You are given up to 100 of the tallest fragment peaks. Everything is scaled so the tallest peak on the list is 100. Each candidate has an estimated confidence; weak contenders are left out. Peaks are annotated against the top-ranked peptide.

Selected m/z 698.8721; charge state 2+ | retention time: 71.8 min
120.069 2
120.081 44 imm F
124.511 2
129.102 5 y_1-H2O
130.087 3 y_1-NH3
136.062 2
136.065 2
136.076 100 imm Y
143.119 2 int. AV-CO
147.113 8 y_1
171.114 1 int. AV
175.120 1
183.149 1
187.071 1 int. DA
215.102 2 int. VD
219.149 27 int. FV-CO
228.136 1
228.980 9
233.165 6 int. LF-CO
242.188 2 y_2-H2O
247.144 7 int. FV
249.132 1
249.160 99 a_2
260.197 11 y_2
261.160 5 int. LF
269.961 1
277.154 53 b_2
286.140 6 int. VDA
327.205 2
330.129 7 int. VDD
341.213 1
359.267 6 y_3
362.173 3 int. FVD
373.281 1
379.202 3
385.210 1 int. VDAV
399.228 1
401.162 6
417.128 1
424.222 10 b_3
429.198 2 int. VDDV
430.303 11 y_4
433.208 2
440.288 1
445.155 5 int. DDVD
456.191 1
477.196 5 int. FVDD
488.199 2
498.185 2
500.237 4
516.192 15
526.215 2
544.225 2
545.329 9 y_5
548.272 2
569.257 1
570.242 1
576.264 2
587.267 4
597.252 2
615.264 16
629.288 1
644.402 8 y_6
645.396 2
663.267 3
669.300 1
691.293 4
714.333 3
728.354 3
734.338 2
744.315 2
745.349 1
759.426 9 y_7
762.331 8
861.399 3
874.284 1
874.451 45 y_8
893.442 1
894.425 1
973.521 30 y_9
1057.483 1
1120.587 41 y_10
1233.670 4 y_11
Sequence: YLFVDDVDAVLK - firm
Molecular formula: C66H101N13O20
Precursor mass error: +0.8 ppm
Neutral mass: 1395.730 Da
Order taken from the database: none

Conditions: The digest was prepared with trypsin. Measured on Orbitrap Exploris 480 (HCD).